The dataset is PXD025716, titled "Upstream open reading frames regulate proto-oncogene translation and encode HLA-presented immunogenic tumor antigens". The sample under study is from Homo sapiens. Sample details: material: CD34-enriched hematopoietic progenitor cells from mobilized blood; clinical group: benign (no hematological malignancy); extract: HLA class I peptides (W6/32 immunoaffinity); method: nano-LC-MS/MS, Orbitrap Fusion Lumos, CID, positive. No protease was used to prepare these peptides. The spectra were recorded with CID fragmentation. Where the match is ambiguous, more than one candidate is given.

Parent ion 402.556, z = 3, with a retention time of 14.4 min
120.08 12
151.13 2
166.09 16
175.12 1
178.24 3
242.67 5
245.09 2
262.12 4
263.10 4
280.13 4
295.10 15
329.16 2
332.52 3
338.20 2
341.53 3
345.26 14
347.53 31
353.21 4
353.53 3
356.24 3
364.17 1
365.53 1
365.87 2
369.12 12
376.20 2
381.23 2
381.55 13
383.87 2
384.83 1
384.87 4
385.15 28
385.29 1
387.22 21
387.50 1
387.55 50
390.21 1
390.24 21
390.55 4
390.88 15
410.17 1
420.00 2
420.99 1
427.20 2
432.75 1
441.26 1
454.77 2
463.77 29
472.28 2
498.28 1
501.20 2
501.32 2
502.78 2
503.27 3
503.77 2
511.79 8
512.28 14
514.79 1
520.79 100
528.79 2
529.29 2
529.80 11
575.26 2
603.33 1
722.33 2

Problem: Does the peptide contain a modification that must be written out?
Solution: None.

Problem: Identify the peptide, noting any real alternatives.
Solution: ARKKGTHFNF
Conf.: near certain
Also possible: -

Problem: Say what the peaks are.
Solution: y1 at 166.09, y2 at 280.13, y3 at 427.20, y6 at 722.33, b3 at 356.24, b4++ at 242.67, b7++ at 390.24, b8++ at 463.77, b9++ at 520.79, y2-H2O at 262.12, y2-NH3 at 263.10, y3-NH3 at 410.17, b7-H2O++ at 381.23, b8-H2O++ at 454.77, b9-H2O++ at 511.79, b9-NH3++ at 512.28, precursor++ at 603.33, imm. F at 120.08